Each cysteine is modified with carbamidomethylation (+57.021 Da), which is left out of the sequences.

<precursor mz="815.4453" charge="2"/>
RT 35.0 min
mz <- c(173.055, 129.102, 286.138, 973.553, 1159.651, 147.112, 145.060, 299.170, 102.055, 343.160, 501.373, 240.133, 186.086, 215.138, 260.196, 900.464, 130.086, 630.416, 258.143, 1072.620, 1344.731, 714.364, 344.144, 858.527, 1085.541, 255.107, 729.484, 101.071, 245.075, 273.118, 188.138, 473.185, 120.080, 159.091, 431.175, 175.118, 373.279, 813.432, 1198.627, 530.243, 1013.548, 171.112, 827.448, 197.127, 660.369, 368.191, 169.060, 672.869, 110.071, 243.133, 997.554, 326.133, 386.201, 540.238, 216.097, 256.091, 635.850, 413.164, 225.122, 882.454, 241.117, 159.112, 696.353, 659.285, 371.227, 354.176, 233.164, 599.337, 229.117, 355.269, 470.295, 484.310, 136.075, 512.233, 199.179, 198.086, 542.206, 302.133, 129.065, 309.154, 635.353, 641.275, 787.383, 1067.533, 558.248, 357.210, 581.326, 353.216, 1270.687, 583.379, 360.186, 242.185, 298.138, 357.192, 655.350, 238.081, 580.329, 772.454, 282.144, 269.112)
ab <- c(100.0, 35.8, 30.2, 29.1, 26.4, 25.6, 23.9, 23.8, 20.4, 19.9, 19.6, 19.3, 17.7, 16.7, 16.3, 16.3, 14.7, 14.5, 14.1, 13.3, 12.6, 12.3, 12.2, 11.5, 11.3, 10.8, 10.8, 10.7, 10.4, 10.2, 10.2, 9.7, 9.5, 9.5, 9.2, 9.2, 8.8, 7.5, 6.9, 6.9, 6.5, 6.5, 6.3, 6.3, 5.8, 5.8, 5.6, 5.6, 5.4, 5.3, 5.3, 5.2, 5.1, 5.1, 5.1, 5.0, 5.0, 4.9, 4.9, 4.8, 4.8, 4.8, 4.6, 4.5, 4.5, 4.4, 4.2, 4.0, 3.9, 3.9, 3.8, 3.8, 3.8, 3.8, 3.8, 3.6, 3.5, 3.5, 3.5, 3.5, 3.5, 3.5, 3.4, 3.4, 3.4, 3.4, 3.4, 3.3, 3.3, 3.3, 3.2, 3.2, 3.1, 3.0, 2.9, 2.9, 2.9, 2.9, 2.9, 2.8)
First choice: [Carbamyl]-EIGQSVDEVEKLIK, high, 99%
Elemental formula: C70H120N18O26 | Mass error: +8.5 ppm | Cleavages seen: 13 of 13 | Observed mass: 1628.876 Da
Peak identities: 101.071 -> immonium Q; 102.055 -> immonium E; 129.102 -> y1-H2O; 130.086 -> y1-NH3; 145.060 -> a1; 147.112 -> y1; 171.112 -> IG internal; 173.055 -> b1; 186.086 -> GQ internal; 198.086 -> QS-H2O internal; 216.097 -> QS internal; 229.117 -> EV internal; 242.185 -> y2-H2O; 245.075 -> DE internal; 255.107 -> GQS-H2O internal; 258.143 -> a2; 260.196 -> y2; 273.118 -> GQS internal; 286.138 -> b2; 299.170 -> IGQ internal; 302.133 -> SVD internal; 326.133 -> VDE-H2O internal; 343.160 -> b3; 344.144 -> VDE internal; 353.216 -> EKL-H2O internal; 355.269 -> y3-H2O; 357.210 -> VEK internal; 371.227 -> EKL internal; 373.279 -> y3; 386.201 -> IGQS internal; 431.175 -> SVDE internal; 470.295 -> VEKL internal; 473.185 -> DEVE internal; 484.310 -> EKLI internal; 501.373 -> y4; 540.238 -> b5-H2O; 558.248 -> b5; 580.329 -> y10++; 630.416 -> y5; 635.353 -> y11-H2O++; 635.850 -> y11-NH3++; 672.869 -> y12++; 729.484 -> y6; 858.527 -> y7; 973.553 -> y8; 1072.620 -> y9; 1159.651 -> y10; 1270.687 -> y11-NH3; 1344.731 -> y12

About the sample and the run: Organism(s): Homo sapiens. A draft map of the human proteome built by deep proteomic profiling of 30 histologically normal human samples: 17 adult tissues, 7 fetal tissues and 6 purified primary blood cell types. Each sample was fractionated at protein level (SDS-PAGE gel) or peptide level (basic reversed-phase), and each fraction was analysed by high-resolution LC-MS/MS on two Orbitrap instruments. Experimental condition: clinical group: histologically normal; time: fetal; material: ovary; extract: basic reversed-phase peptide fractionation; method: basic reversed-phase fractionation, LTQ Orbitrap Velos; fraction: 05. The proteins were cleaved with trypsin. Ion dissociation was performed by HCD.